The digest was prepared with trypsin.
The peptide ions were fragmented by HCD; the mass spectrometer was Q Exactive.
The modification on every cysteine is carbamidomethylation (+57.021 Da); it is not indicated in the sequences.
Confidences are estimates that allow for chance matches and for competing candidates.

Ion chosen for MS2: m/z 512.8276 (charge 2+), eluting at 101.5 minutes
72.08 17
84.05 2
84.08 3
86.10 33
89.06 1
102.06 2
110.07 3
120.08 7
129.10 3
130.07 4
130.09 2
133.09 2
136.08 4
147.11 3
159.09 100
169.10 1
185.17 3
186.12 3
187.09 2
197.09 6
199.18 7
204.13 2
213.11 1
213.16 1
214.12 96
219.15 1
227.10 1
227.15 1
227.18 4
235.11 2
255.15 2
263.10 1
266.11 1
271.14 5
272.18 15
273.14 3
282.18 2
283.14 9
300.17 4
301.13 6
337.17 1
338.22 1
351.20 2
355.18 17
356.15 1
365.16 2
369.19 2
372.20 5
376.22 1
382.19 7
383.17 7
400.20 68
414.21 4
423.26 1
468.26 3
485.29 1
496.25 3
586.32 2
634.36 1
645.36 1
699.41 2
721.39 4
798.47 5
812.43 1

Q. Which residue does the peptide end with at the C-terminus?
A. It is lysine (K).

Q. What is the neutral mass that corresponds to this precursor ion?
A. The m/z less the proton mass (1.00728), all multiplied by 2, is 1023.641 Da.

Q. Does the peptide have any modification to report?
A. No.

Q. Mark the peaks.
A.
m/z 72.08: Imm-V
m/z 84.08: Imm-K-NH3
m/z 86.10: Imm-L/I
m/z 129.10: y1-H2O+
m/z 130.09: y1-NH3+
m/z 136.08: Imm-Y
m/z 147.11: y1+
m/z 199.18: a2+
m/z 227.18: b2+
m/z 423.26: y3+
m/z 586.32: y4+
m/z 699.41: y5+
m/z 798.47: y6+

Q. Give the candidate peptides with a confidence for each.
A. ILVIYYLK
Estimated confidence: 99%

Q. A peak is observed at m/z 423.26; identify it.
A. Identity of m/z 423.26: y3+ - the last 3 residues (YLK), charge 1+.

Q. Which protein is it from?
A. Vacuolar morphogenesis protein 6 (VAM6, Q07468), residues 690 to 697.

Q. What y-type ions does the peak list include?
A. y1, y3, y4, y5 and y6.

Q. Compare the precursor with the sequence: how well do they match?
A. The error is +3.7 ppm relative to the theoretical m/z of 512.8257.